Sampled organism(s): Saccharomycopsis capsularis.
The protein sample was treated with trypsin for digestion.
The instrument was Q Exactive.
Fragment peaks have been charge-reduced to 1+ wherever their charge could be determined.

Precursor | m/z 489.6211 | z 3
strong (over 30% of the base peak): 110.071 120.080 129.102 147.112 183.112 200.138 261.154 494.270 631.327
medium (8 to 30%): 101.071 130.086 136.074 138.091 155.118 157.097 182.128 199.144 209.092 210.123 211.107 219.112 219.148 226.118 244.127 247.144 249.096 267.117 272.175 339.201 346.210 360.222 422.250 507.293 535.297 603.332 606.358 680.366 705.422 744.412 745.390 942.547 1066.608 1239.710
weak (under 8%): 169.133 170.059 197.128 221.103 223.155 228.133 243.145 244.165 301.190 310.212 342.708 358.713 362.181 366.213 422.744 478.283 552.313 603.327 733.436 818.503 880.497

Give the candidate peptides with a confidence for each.
QVGVQHLVVFVNK
Confidence: almost certain, 99%

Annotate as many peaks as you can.
147.112 is y1; 261.154 is y2; 360.222 is y3; 507.293 is y4; 606.358 is y5; 705.422 is y6; 818.503 is y7; 478.283 is y8 2+; 1239.710 is y11; 228.133 is b2; 129.102 is y1-H2O; 130.086 is y1-NH3; 243.145 is y2-H2O; 244.127 is y2-NH3; 1066.608 is y9-NH3; 210.123 is b2-H2O; 211.107 is b2-NH3; 366.213 is b4-H2O; 494.270 is b5-H2O; 631.327 is b6-H2O; 744.412 is b7-H2O; 745.390 is b7-NH3; 422.250 is b8-H2O 2+; 942.547 is b9-H2O; 101.071 is a1; 200.138 is a2; 157.097 is internal VG; 199.144 is internal VV; 219.148 is internal VF-CO; 247.144 is internal VF; 346.210 is internal VVF; 110.071 is imm H; 120.080 is imm F

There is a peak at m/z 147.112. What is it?
Ion y1 is the peak at m/z 147.112: the last residue (K), charge 1+.